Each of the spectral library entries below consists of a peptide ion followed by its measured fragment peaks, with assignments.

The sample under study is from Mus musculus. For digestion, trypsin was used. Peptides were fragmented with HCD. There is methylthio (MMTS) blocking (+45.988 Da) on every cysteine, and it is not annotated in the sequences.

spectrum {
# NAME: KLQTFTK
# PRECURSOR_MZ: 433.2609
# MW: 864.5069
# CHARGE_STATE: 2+
65.69(13)
69.51(13)
70.07(169)
70.91(13)
72.08(193)
74.06(59) <immonium T>
80.44(14)
82.73(19)
84.04(35) <immonium Q-17>
84.08(1000) <immonium K-17>
86.10(154) <immonium L/I>
98.98(122)
101.07(65) <immonium Q>
101.11(75) <a1>
102.06(33)
103.99(15)
104.18(17)
106.98(14)
110.07(105)
112.09(18)
115.09(20)
120.08(80) <immonium F>
127.09(27)
129.10(887) <y1-18>
130.09(156) <y1-17>
136.08(25)
143.12(17)
145.10(16)
147.11(279) <y1>
151.14(14)
166.09(25)
175.12(69)
185.16(58)
186.12(17)
188.98(15)
192.18(14)
197.13(31)
197.16(86)
201.12(23)
208.42(202)
208.43(108)
208.95(26)
209.14(17)
210.95(36)
215.14(29)
225.16(23) <b2-17>
229.12(25)
230.15(58) <y2-18>
235.07(21)
240.14(21)
242.15(17)
242.19(22) <b2>
244.17(31)
248.16(149) <y2>
272.17(158)
278.21(17)
293.67(18)
294.14(15)
295.15(29)
301.14(59)
303.29(102)
335.69(18)
343.20(22) <int LQT>
369.53(16)
370.25(17) <b3>
375.22(16)
377.18(18) <int QTF>
377.66(15)
395.23(27) <y3>
401.20(24)
411.25(18)
412.89(21)
415.74(22)
424.75(402) <prec-17^2>
491.27(19)
496.28(112) <y4>
498.27(31)
498.77(113)
512.77(21)
539.03(17)
560.80(24)
589.29(19)
606.32(23) <y5-18>
607.31(87) <y5-17>
624.34(149) <y5>
719.41(19) <b6>
737.42(131) <y6>
819.42(18)
}
Chance of being right: 99%

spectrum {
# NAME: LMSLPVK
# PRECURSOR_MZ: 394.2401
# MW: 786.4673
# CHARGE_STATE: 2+
56.05(12)
60.04(26) <immonium S>
69.07(11)
70.07(250) <immonium P>
72.08(200) <immonium V>
74.06(45)
84.04(52)
84.08(87) <immonium K-17>
86.10(1000) <immonium L/I>
86.10(11)
88.04(12)
101.07(26)
102.06(38)
104.05(86) <immonium M>
110.07(51)
112.09(25)
120.08(343)
124.11(16)
129.10(131) <y1-18>
130.07(26)
130.09(81) <y1-17>
136.08(56)
143.12(66)
144.10(25)
147.11(12)
147.11(214) <y1>
155.08(27)
157.13(40)
158.09(13)
159.08(33)
159.11(27)
169.13(710) <int PV-28>
171.11(14)
173.13(88) <int SL-28>
175.12(107)
176.11(12)
177.11(12)
183.15(10)
185.16(10)
187.11(11)
197.13(117) <int PV>
199.18(11)
201.12(49) <int SL>
207.64(12)
208.04(88)
208.06(63)
215.14(13)
217.14(478) <a2>
221.13(26)
233.16(12)
244.17(35)
245.13(66) <b2>
246.18(15) <y2>
249.12(15)
251.10(14)
257.13(15)
258.14(24)
267.11(13)
272.17(14)
288.20(38)
298.18(50) <int SLP>
303.29(39)
303.31(26)
314.15(14) <b3-18>
325.22(25) <y3-18>
332.16(15) <b3>
343.23(517) <y3>
345.70(35)
351.21(12)
354.64(12)
370.69(12)
376.17(11)
379.69(12)
379.86(12)
379.89(266)
380.22(110)
380.56(26)
402.25(12)
414.27(50)
441.27(35)
456.32(30) <y4>
470.32(15)
478.23(11)
513.28(11)
519.79(23)
530.30(32)
538.31(14)
543.35(332) <y5>
569.34(12)
656.38(15) <y6-18>
674.39(105) <y6>
}
Chance of being right: 99%

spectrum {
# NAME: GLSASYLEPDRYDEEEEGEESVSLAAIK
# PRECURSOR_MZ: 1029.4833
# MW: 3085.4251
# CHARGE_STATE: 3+
143.12(417) <a2>
147.11(254) <y1>
159.08(106) <int SA>
171.11(326) <b2>
178.23(306)
187.07(93) <int EG>
213.12(47)
223.11(44) <int SY-28>
227.14(52)
228.10(94) <int SAS-18>
240.13(465) <b3-18>
241.08(46) <int EE-18>
242.19(50) <y2-18>
243.13(44) <int LE>
246.11(112) <int SAS>
251.10(128) <int SY>
256.17(42) <int LAA>
258.14(293) <b3>
259.09(118) <int EE>
260.20(257) <y2>
272.16(109) <int LSA>
283.18(42)
285.12(47)
298.10(119) <int EEG-18>
300.16(47)
301.19(43)
311.17(233) <b4-18>
316.11(105) <int EEG>
331.23(314) <y3>
343.20(122) <int SLAA>
346.18(42)
380.19(53)
381.18(47)
391.16(130)
398.20(111) <b5-18>
402.27(282) <y4>
403.20(98)
416.21(51) <b5>
448.18(135)
455.19(117)
456.26(92)
472.22(48)
486.23(48)
515.36(143) <y5>
533.27(92)
543.26(109)
561.27(95) <b6-18>
579.28(49) <b6>
602.39(358) <y6>
647.28(162) <int PDRYD>
674.35(58) <b7-18>
701.46(132) <y7>
776.32(144) <int PDRYDE>
788.49(324) <y8>
905.36(173)
917.53(297) <y9>
988.91(52)
1018.43(47)
1020.92(43)
1027.49(50) <y18^2>
1034.41(166)
1035.41(190)
1046.57(100) <y10>
1103.59(430) <y11>
1124.53(46)
1133.52(516) <y20^2>
1134.02(1000) <y20^2 iso1>
1163.45(264)
1189.04(107) <y21-18^2>
1198.04(96) <y21^2>
1198.54(431)
1220.47(55)
1232.64(150) <y12>
1233.64(154) <y12 iso1>
1246.07(50) <y22-17^2>
1254.58(169) <y22^2>
1255.09(581)
1292.49(145)
1297.58(44)
1327.61(54) <y23-17^2>
1336.12(108) <y23^2>
1336.62(317) <y23^2 iso1>
1349.51(49)
1350.52(76)
1361.68(58) <y13>
1371.12(44) <y24-17^2>
1371.63(102) <y24-17^2 iso1>
1379.63(131) <y24^2>
1380.13(383) <y24^2 iso1>
1406.58(42)
1415.66(148)
1450.67(45)
1459.16(157)
1478.55(130)
1527.62(47)
1591.63(41)
1655.65(42)
1726.76(133)
1855.84(42)
1907.77(54)
}
Chance of being right: 99%

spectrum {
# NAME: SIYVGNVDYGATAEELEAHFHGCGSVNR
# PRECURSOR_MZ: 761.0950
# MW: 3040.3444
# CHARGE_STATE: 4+
147.11(30)
159.09(72)
172.07(181) <int GN>
173.09(32) <int AT>
173.13(809) <a2>
175.12(70) <y1>
178.23(245)
183.15(27)
185.09(33)
186.12(92)
201.09(38) <int AE>
201.12(417) <b2>
211.14(28)
226.12(35)
228.13(118)
235.14(394) <int YV-28>
245.13(35)
251.10(38)
263.14(143) <int YV>
271.14(155) <int VGN>
299.06(40)
301.06(70)
319.17(86)
336.12(36) <int DYG>
364.19(435) <b3>
369.14(28)
386.17(122) <int GNVD>
389.18(40)
430.09(30)
434.20(31) <int YVGN>
463.25(28) <b4>
506.11(36)
508.27(68)
532.20(39)
532.28(28) <y5>
549.23(77)
566.37(63)
571.58(29)
580.25(101) <y10^2>
615.76(120) <y11^2>
624.80(27)
631.27(28)
633.35(39)
634.95(31) <y17^3>
643.87(99)
658.96(32)
661.36(34)
680.29(112) <y12^2>
718.37(71)
731.98(33) <y20^3>
732.32(70) <y20^3 iso1>
736.83(175) <y13^2>
738.30(237) <y7>
747.39(37)
749.70(27)
756.39(30)
789.41(40)
792.35(29) <y14-18^2>
801.35(243) <y14^2>
803.39(63)
856.87(72) <y15-18^2>
865.87(369) <y15^2>
875.36(194) <y8>
886.38(42)
887.39(30)
900.98(33)
901.39(438) <y16^2>
902.49(31)
916.47(105)
942.91(62) <y17-18^2>
951.91(501) <y17^2>
957.99(83)
978.42(30) <y18-18^2>
978.93(77) <y18-17^2>
985.92(27)
987.43(260) <y18^2>
1006.94(83) <y19-18^2>
1007.44(163) <y19-18^2 iso1>
1015.43(31)
1015.54(81)
1015.94(1000) <y19^2>
1020.94(39)
1022.43(260) <y9>
1064.46(34)
1076.60(120)
1088.47(67) <y20-18^2>
1097.48(509) <y20^2>
1115.62(72)
1143.60(30)
1145.98(108) <y21-18^2>
1154.99(794) <y21^2>
1159.49(152) <y10>
1162.49(117)
1177.54(37)
1204.52(113) <y22^2>
1230.53(114) <y11>
1290.06(131) <y24^2>
1293.53(172)
1359.56(83) <y12>
1601.70(28) <y14>
}
Chance of being right: 99%

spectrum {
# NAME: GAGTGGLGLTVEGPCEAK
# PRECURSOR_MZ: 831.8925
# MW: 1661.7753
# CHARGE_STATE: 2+
120.08(65)
127.72(29)
127.73(16)
129.07(36) <b2>
129.10(72) <y1-18>
130.06(22)
130.09(34) <y1-17>
131.08(36) <int GT-28>
136.08(71)
143.12(17)
147.11(40) <y1>
159.08(67) <int GT>
159.09(112)
170.46(17)
173.13(67)
175.12(65)
178.58(17)
182.13(17)
183.11(31)
185.16(70)
186.09(76) <b3>
197.13(17) <int LT-18>
200.14(26) <y2-18>
201.12(25) <y2-17>
215.11(24)
215.14(17) <int LT>
216.10(37) <int GTG>
218.15(130) <y2>
228.13(31) <int GGL>
229.12(19) <int VE>
241.13(18)
242.11(38)
244.13(20)
259.14(21) <a4>
269.12(28) <b4-18>
273.12(22) <int GTGG>
287.13(85) <b4>
290.16(22)
299.13(23)
301.19(17)
303.30(305)
324.14(19)
326.14(71) <b5-18>
339.14(19)
340.20(20)
347.19(24) <y3>
358.21(20)
368.19(64)
376.10(26) <int PCE>
383.16(120) <b6-18>
383.19(17) <int VEGP>
394.21(21)
401.18(22) <b6>
421.46(18)
450.24(19)
452.22(91)
468.25(35)
469.24(32)
478.24(122)
486.27(76) <a7>
496.25(309) <b7-18>
514.26(36) <b7>
538.30(23)
548.00(17)
553.27(114) <b8-18>
593.24(171) <y5>
639.34(39)
648.35(23)
650.26(512) <y6>
656.37(24)
666.35(119) <b9-18>
727.40(22)
745.55(27)
758.86(62) <y16-18^2>
761.29(30) <y7-18>
762.28(26) <y7-17>
767.40(26) <b10-18>
767.86(20) <y16^2>
779.30(293) <y7>
799.35(88)
800.87(19)
806.01(19)
822.89(37) <prec-18^2>
866.47(30) <b11-18>
878.37(290) <y8>
898.41(66)
977.50(23)
979.42(693) <y9>
982.42(19)
985.42(19)
995.52(25) <b12-18>
1084.49(26)
1092.50(240) <y10>
1131.51(35) <y11-18>
1149.52(1000) <y11>
1189.51(19)
1262.61(144) <y12>
1319.63(194) <y13>
1376.65(305) <y14>
1449.61(35)
}
Chance of being right: 99%

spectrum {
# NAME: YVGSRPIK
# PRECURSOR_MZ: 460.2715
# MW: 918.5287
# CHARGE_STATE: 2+
147.11(43) <y1>
175.12(25)
205.06(16)
235.14(619) <a2>
244.17(14)
263.14(98) <b2>
301.16(36) <int GSR>
304.16(12)
329.21(16) <y6^2>
357.25(14) <y3>
378.74(74) <y7^2>
410.72(13)
417.24(12)
420.20(10)
428.72(64)
442.23(10)
442.75(12)
451.76(11) <prec-17^2>
511.30(15)
529.31(83)
572.28(20)
597.97(23)
598.31(14)
600.38(28) <y5>
628.38(12)
639.39(30) <y6-18>
640.38(44) <y6-17>
645.33(36)
657.40(1000) <y6>
668.36(11)
716.37(19)
720.32(13)
721.35(12)
745.44(30) <a7>
756.47(187) <y7>
773.39(18)
773.43(18) <b7>
783.37(40)
}
Chance of being right: 99%